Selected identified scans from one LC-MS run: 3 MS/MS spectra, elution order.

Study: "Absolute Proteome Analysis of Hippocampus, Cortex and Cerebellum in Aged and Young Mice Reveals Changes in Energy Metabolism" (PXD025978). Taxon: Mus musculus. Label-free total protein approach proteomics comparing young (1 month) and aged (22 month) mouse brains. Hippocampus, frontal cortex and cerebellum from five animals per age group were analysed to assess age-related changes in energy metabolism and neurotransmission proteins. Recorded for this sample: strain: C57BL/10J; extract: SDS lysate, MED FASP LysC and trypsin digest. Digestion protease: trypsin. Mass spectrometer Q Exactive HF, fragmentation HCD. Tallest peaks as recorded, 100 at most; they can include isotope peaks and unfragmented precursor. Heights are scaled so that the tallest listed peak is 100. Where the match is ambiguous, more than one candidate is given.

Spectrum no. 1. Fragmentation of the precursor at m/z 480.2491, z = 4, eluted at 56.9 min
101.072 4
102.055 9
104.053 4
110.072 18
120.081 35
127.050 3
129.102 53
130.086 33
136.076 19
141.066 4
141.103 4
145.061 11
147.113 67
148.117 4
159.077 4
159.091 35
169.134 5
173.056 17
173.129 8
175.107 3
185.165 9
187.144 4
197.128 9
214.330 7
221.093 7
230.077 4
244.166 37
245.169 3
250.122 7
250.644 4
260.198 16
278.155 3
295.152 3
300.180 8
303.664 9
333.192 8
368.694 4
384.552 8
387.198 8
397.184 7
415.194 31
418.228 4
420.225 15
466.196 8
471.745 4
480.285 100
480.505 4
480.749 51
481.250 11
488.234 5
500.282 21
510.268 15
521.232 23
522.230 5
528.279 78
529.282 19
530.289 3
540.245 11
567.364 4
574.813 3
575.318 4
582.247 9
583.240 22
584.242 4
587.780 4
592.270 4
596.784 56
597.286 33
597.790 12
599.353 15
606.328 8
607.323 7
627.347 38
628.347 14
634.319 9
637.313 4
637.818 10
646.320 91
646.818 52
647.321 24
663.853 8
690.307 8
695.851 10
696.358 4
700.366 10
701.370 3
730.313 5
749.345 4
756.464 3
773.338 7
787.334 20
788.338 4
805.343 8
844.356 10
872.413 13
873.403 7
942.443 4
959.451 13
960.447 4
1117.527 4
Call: ERELVVLRSEN[Deamidated]GDSWK (0.95)
Modifications: deamidation on N11
Error: +4.2 ppm
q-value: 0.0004
Labelled peaks:
646.32 → y11++
528.28 → b4
147.11 → y1
596.78 → y10++
129.10 → y1-H2O
646.82 → y11++ 13C
627.35 → b5
159.09 → imm(W)
597.29 → y10++ 13C
130.09 → y1-NH3
415.19 → b3
647.32 → y11++ 13C2
500.28 → a4
529.28 → b4 13C
173.06 → N[Deamidated]G internal
420.23 → y3
510.27 → b4-H2O
599.35 → a5
628.35 → b5 13C
597.79 → y10++ 13C2
540.25 → y9++
145.06 → N[Deamidated]G-CO internal
695.85 → y12++
102.06 → a1
387.20 → a3
333.19 → y2
663.85 → b11++
397.18 → b3-H2O
696.36 → y12++ 13C
592.27 → y5
148.12 → y1 13C
637.31 → y11-H2O++
587.78 → y10-H2O++
530.29 → b4 13C2

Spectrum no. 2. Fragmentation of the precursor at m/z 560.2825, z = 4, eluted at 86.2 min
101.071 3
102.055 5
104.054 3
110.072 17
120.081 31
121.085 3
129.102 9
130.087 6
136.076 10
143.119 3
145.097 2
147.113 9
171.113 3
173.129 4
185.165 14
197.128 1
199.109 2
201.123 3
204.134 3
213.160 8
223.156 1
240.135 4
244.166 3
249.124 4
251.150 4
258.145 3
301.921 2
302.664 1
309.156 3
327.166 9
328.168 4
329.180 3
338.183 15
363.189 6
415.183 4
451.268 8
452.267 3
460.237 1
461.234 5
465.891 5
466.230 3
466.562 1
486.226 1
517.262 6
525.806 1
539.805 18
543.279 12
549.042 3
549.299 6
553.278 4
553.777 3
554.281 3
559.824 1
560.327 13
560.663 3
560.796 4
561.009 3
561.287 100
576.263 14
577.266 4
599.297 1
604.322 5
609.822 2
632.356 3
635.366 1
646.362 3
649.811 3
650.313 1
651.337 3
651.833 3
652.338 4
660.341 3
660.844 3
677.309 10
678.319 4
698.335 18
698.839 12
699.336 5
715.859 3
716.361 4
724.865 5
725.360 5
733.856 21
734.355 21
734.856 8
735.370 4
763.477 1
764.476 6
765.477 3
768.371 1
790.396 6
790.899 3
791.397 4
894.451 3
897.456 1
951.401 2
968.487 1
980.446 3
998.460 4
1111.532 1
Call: SLHLPSFDAHLTELTDDQAK (0.99)
Modifications: none
Error: +2.0 ppm
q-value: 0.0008
Termini: one end was not made by the enzyme
Labelled peaks:
120.08 → imm(F)
110.07 → imm(H)
338.18 → b3
576.26 → y5
677.31 → y6
129.10 → y1-H2O
147.11 → y1
451.27 → b4
790.40 → y7
130.09 → y1-NH3
724.87 → b13++
102.06 → imm(E)
461.23 → y4
791.40 → y7 13C
553.28 → b10++
716.36 → b13-H2O++ 13C
173.13 → a2
652.34 → b12-H2O++ 13C2
577.27 → y5 13C
651.83 → b12-H2O++ 13C
715.86 → b13-H2O++
201.12 → b2
329.18 → y3-NH3
554.28 → b10++ 13C2
660.34 → b12++
651.34 → b12-H2O++
452.27 → b4 13C
121.09 → imm(F) 13C
553.78 → b10++ 13C
101.07 → imm(Q)
660.84 → b12++ 13C
609.82 → b11++
897.46 → b8
968.49 → b9

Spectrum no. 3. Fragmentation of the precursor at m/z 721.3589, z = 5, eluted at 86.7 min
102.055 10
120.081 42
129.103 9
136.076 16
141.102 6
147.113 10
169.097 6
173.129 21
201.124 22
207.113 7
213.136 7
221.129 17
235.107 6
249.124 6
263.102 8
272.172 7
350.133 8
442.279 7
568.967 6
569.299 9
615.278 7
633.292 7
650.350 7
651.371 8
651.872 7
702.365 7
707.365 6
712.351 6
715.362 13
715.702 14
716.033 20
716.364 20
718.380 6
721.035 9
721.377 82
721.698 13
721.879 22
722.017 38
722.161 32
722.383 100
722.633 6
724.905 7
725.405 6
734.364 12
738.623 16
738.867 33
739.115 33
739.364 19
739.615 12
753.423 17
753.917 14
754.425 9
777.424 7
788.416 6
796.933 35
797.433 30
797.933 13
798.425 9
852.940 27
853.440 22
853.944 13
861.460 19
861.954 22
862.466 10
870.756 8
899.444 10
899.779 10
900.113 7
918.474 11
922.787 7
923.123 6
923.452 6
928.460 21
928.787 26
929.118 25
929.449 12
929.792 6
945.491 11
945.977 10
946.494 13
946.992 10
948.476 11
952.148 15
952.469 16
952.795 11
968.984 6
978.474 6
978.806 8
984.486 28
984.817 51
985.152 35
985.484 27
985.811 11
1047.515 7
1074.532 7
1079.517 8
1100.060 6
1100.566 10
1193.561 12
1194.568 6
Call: LSFDSTPASSTDGHSGYGLESGFCTISRLPRVEK selected as M+1 (0.90)
Modifications: none
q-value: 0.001
Labelled peaks:
984.82 → y28+++ 13C
120.08 → imm(F)
796.93 → y14++
985.15 → y28+++ 13C2
797.43 → y14++ 13C
984.49 → y28+++
985.48 → y28+++ 13C3
852.94 → y15-NH3++
928.79 → y26+++ 13C
929.12 → y26+++ 13C2
853.44 → y15-NH3++ 13C
201.12 → b2
861.95 → y15++ 13C
928.46 → y26+++
173.13 → a2
861.46 → y15++
753.42 → y13++
136.08 → imm(Y)
952.15 → y27+++
853.94 → y15-NH3++ 13C2
797.93 → y14++ 13C2
946.49 → y17++
929.45 → y26+++ 13C3
102.06 → imm(E)
946.99 → y17++ 13C
899.78 → y25+++ 13C
899.44 → y25+++
147.11 → y1
1100.57 → y20++ 13C
129.10 → y1-H2O
350.13 → SFD internal
651.37 → y11++
900.11 → y25+++ 13C2
651.87 → y11++ 13C
633.29 → b6-H2O
724.91 → y12++
725.41 → y12++ 13C
788.42 → y14-NH3++
1100.06 → y20++